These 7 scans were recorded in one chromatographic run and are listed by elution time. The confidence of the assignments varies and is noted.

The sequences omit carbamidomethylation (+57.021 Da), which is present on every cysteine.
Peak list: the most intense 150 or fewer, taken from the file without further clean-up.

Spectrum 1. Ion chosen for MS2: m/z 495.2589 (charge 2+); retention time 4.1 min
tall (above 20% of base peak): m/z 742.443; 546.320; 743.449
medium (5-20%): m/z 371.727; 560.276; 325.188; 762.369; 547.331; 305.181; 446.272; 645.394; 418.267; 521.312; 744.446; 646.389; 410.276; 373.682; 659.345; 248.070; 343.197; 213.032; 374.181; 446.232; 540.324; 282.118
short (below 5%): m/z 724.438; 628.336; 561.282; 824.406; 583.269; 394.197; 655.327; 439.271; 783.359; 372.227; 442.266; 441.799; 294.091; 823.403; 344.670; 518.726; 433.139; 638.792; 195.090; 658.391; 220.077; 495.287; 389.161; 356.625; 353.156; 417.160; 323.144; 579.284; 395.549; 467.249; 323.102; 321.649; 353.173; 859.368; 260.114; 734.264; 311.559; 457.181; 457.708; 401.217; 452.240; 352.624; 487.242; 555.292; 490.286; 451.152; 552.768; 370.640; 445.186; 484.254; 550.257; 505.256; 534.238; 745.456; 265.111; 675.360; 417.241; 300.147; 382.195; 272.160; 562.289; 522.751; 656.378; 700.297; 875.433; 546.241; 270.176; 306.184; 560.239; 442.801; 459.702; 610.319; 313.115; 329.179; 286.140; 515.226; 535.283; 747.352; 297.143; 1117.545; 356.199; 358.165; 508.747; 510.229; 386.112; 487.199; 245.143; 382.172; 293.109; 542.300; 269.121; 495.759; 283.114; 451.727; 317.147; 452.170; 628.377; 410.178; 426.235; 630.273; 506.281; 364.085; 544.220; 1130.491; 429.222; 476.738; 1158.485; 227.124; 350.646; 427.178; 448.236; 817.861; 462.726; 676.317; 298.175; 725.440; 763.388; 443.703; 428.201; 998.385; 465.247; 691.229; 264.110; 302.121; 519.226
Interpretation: SCPVGAITGK, 0.99
Modifications: only the fixed ones
Monoisotopic mass: 988.5012 Da
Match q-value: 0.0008
Peak labels: 742.443 y8; 546.320 y6; 743.449 y8 isotope; 371.727 y8²⁺; 325.188 internal-PVGA; 305.181 y3; 645.394 y7; 418.267 y4; 744.446 y8 2nd isotope; 248.070 b2; 343.197 internal-GAIT; 724.438 y8-H2O; 372.227 y8²⁺ isotope; 220.077 a2; 745.456 y8 3rd isotope; 272.160 internal-ITG; 306.184 y3 isotope; 628.377 y7-NH3; 725.440 y8-H2O isotope

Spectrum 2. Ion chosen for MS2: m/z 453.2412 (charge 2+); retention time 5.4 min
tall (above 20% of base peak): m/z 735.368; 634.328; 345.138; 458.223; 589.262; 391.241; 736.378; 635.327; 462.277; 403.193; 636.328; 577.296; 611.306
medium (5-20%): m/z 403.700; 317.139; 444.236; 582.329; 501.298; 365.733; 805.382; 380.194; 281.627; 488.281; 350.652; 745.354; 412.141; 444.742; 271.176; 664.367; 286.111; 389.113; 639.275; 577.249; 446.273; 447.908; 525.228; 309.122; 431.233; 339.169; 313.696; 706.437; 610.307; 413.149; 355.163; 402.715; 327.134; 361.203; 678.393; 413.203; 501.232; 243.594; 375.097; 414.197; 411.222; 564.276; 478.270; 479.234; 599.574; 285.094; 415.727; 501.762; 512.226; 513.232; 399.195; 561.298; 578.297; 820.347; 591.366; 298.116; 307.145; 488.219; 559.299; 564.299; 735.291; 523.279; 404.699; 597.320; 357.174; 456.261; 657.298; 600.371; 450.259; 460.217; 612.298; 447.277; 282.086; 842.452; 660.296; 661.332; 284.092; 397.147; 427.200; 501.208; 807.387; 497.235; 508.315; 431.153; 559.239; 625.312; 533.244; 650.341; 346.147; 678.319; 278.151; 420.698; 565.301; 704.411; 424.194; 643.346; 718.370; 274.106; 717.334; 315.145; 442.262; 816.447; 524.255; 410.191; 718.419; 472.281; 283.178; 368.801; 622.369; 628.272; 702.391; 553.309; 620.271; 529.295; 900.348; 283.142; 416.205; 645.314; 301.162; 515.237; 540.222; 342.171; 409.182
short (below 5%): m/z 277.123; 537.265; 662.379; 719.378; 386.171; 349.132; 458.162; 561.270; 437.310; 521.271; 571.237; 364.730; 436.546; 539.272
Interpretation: GLTGDALMK, 0.99
Modifications: none
Monoisotopic mass: 904.4688 Da
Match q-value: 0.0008
Peak labels: 735.368 y7; 634.328 y6; 345.138 internal-TGDA; 391.241 y3; 736.378 y7 isotope; 635.327 y6 isotope; 462.277 y4; 577.296 y5; 444.236 prec-H2O²⁺; 444.742 prec-H2O²⁺ isotope; 610.307 b7-H2O; 415.727 y8-H2O²⁺; 578.297 y5 isotope; 559.299 y5-H2O; 497.235 b6-H2O; 278.151 y2; 274.106 internal-TGD; 515.237 b6

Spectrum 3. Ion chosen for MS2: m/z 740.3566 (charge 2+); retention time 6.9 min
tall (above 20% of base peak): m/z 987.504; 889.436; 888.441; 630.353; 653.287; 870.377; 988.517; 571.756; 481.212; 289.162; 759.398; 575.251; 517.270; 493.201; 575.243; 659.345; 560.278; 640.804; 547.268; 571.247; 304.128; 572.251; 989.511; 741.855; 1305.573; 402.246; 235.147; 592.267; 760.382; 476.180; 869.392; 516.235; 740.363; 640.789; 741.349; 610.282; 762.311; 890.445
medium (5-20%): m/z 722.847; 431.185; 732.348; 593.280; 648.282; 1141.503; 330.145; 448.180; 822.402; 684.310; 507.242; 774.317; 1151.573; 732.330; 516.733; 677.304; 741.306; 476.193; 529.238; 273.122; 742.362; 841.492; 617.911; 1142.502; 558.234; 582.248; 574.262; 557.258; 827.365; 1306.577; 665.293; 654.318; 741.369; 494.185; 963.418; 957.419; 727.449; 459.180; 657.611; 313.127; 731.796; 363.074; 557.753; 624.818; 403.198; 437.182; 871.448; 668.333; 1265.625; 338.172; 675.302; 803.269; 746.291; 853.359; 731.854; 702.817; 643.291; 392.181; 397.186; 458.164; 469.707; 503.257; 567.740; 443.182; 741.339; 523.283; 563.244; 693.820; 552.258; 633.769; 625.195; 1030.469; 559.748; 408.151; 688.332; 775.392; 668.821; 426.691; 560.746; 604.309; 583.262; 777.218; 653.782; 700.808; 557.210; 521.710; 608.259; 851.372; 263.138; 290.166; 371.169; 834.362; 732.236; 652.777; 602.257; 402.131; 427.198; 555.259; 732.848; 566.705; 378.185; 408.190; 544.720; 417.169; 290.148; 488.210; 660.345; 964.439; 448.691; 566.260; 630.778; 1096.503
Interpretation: GSANYVEELDINR, 0.99
Modifications: none
Monoisotopic mass: 1478.7001 Da
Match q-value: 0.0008
Peak labels: 987.504 y8; 888.441 y7; 630.353 y5; 289.162 y2; 759.398 y6; 517.270 y4; 493.201 b5; 575.243 b6-NH3; 1305.573 b12; 402.246 y3; 592.267 b6; 476.180 b5-NH3; 330.145 b4; 574.262 b6-H2O; 1306.577 b12 isotope; 668.333 y11²⁺; 731.854 prec-NH3²⁺; 392.181 internal-YVE; 290.166 y2 isotope

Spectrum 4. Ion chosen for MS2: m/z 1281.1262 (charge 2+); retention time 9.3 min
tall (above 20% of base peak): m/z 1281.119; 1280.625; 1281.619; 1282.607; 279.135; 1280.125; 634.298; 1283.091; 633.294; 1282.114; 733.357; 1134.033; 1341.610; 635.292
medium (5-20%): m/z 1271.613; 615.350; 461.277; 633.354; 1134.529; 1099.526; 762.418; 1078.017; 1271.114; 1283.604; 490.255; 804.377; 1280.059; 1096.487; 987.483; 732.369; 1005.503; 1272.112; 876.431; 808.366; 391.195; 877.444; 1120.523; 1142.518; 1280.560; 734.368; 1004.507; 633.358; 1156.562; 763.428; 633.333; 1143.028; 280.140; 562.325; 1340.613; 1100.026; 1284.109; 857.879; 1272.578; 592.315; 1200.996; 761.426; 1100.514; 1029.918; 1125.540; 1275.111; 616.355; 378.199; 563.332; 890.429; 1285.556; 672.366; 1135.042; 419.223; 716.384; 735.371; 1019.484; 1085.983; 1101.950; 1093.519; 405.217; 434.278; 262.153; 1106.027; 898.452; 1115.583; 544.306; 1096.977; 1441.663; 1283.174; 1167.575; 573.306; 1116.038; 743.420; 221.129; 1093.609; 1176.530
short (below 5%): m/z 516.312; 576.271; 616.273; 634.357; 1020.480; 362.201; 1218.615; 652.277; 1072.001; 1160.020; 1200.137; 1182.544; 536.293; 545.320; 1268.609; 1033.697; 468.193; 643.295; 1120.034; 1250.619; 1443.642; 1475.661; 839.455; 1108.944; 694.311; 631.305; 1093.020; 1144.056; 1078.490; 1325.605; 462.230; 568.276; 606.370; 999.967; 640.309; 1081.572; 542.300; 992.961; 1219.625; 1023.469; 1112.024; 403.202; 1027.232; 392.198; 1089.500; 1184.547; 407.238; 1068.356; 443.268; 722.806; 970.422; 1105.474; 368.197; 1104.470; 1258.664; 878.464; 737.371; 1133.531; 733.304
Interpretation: unknown

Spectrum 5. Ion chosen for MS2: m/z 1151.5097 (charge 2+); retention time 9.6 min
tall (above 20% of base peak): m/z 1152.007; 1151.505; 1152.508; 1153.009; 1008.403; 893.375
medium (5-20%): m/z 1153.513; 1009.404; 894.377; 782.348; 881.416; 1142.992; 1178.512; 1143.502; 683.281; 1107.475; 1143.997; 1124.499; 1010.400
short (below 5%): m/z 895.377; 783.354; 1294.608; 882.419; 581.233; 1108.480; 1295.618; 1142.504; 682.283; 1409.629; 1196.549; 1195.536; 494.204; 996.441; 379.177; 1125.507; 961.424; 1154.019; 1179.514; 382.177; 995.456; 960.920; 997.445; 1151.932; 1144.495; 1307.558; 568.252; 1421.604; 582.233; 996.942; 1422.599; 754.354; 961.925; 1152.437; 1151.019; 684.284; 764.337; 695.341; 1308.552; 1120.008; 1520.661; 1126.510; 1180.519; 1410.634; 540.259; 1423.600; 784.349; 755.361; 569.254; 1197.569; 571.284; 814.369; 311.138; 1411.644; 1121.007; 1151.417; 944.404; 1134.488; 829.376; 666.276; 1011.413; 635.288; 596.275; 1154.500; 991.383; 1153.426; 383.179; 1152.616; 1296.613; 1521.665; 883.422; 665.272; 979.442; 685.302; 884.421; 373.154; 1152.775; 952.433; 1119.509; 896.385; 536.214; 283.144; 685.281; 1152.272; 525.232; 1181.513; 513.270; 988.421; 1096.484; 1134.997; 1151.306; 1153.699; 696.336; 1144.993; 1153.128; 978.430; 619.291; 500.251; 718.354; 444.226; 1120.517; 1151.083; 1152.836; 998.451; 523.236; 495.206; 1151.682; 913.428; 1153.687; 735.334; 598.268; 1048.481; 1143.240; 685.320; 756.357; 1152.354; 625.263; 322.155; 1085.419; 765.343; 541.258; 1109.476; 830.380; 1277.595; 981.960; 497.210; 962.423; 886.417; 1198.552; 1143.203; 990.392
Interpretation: FYAWDVVNEAVDPNTSDGM[Oxidation]R, 0.99
Modifications: oxidation on M19
Monoisotopic mass: 2301.0008 Da
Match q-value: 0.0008
Peak labels: 1152.007 prec²⁺ isotope; 1151.505 prec²⁺; 1008.403 y9; 893.375 y8; 1009.404 y9 isotope; 894.377 y8 isotope; 782.348 b6; 881.416 b7; 1142.992 prec-NH3²⁺; 1178.512 y11; 1143.502 prec-NH3²⁺ isotope; 683.281 b5; 1107.475 y10; 1143.997 prec-NH3²⁺ 2nd isotope; 1124.499 b9; 1010.400 y9 2nd isotope; 895.377 y8 2nd isotope; 783.354 b6 isotope; 1294.608 b11; 882.419 b7 isotope; 581.233 y5; 1108.480 y10 isotope; 1295.618 b11 isotope; 1142.504 prec-H2O²⁺; 682.283 y6; 1409.629 b12; 1196.549 b10 isotope; 1195.536 b10; 494.204 y4; 996.441 y18²⁺; 379.177 y3; 1125.507 b9 isotope; 961.424 y17²⁺ isotope; 1179.514 y11 isotope; 382.177 b3; 995.456 b8; 960.920 y17²⁺; 997.445 y18²⁺ 2nd isotope; 1144.495 prec-NH3²⁺ 3rd isotope; 1307.558 y12; 568.252 b4; 1421.604 y13; 582.233 y5 isotope; 996.942 y18²⁺ isotope; 1422.599 y13 isotope; 754.354 a6; 961.925 y17²⁺ 2nd isotope; 684.284 b5 isotope; 764.337 b6-H2O; 1308.552 y12 isotope; 1120.008 prec-CH4SO²⁺ isotope; 1520.661 y14; 1126.510 b9 2nd isotope; 1180.519 y11 2nd isotope; 1410.634 b12 isotope; 540.259 a4; 1423.600 y13 2nd isotope; 755.361 a6 isotope; 569.254 b4 isotope; 311.138 b2; 1411.644 b12 2nd isotope; 944.404 y9-CH4SO; 829.376 y8-CH4SO; 1011.413 y9 3rd isotope; 991.383 y9-NH3; 383.179 b3 isotope; 1296.613 b11 2nd isotope; 1521.665 y14 isotope; 883.422 b7 2nd isotope; 665.272 b5-H2O; 884.421 b7 3rd isotope; 1119.509 prec-CH4SO²⁺; 896.385 y8 3rd isotope; 536.214 internal-YAWD; 283.144 a2; 1181.513 y11 3rd isotope; 978.430 b8-NH3; 500.251 internal-WDVV; 1120.517 prec-CH4SO²⁺ 2nd isotope; 495.206 y4 isotope; 322.155 y2; 765.343 b6-H2O isotope; 541.258 a4 isotope; 1109.476 y10 2nd isotope; 830.380 y8-CH4SO isotope; 1277.595 b11-NH3; 962.423 y17²⁺ 3rd isotope; 990.392 y9-H2O

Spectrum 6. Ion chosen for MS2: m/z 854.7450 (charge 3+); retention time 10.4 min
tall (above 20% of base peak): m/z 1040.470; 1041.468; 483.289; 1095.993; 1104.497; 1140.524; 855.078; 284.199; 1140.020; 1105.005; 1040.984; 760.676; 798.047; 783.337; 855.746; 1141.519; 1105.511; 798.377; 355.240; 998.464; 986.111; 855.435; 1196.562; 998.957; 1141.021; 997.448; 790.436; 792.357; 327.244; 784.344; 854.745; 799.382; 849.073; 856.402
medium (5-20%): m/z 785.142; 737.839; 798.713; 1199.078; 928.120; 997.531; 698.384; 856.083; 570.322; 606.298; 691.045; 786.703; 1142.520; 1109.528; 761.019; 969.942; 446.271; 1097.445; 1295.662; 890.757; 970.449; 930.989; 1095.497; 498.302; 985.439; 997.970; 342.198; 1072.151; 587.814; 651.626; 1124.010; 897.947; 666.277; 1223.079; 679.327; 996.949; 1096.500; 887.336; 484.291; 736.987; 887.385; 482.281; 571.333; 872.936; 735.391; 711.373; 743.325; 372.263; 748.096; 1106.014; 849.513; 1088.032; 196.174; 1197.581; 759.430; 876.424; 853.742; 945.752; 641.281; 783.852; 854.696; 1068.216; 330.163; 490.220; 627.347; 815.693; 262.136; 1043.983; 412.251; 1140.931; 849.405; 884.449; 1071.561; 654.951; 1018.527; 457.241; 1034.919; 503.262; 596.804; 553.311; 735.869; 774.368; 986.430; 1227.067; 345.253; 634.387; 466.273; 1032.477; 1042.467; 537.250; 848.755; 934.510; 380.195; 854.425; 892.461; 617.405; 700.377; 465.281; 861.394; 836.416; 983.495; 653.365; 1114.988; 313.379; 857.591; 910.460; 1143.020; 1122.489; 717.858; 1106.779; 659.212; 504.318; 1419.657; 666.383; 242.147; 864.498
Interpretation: GLLAQSGADAIFAHIGYGENWEDK, 0.90
Modifications: none
Monoisotopic mass: 2561.2187 Da
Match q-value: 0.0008
Peak labels: 1040.470 y19²⁺; 483.289 b5; 1095.993 y20-NH3²⁺; 1104.497 y20²⁺; 1140.524 y21²⁺ isotope; 855.078 prec³⁺ isotope; 284.199 b3; 1140.020 y21²⁺; 1105.005 y20²⁺ isotope; 798.047 y22³⁺; 1141.519 y21²⁺ 3rd isotope; 1105.511 y20²⁺ 2nd isotope; 798.377 y22³⁺ isotope; 355.240 b4; 1196.562 y22²⁺; 1141.021 y21²⁺ 2nd isotope; 997.448 y18²⁺ isotope; 854.745 prec³⁺; 849.073 prec-NH3³⁺; 798.713 y22³⁺ 2nd isotope; 997.531 b11; 698.384 b8; 570.322 b6; 1097.445 y9; 1095.497 y20-H2O²⁺; 996.949 y18²⁺; 1096.500 y20-NH3²⁺ isotope; 484.291 b5 isotope; 1106.014 y20²⁺ 3rd isotope; 627.347 b7; 262.136 y2; 849.405 prec-NH3³⁺ isotope; 884.449 b10; 466.273 b5-NH3; 848.755 prec-H2O³⁺; 465.281 b5-H2O

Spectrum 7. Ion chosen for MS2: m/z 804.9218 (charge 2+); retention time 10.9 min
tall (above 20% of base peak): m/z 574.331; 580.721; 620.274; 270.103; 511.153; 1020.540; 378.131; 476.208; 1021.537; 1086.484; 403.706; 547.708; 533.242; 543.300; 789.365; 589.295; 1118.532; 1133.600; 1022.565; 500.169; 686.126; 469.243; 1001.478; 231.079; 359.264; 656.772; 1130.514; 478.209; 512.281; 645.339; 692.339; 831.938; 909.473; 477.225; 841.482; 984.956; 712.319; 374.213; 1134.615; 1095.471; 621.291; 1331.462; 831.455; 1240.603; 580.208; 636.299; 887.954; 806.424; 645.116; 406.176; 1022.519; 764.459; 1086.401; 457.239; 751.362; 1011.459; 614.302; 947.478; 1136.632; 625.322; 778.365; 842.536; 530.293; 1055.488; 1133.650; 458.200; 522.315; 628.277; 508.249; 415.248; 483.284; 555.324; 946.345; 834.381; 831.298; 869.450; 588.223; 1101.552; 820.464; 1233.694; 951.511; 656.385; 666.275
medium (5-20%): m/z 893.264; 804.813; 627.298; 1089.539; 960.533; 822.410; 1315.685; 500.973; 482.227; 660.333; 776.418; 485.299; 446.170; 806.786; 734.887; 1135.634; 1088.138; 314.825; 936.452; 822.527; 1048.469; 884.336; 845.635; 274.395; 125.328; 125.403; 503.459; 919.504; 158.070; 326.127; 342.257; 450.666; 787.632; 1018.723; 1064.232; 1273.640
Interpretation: DNFVIAEFVSAIQR, 0.90
Modifications: none
Monoisotopic mass: 1607.8308 Da
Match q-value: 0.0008
Peak labels: 574.331 y5; 1020.540 y9; 476.208 b4; 1021.537 y9 isotope; 789.365 b7; 589.295 b5; 1133.650 y10; 458.200 b4-H2O; 820.464 y7; 656.385 y6-NH3; 660.333 b6; 936.452 b8

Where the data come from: Sample from Acetivibrio thermocellus DSM 2360. Sample details: strain: DSM 2360; material: secretome; medium: MTC medium with cellobiose. Proteins were proteolysed with trypsin. The mass spectrometer was timsTOF HT.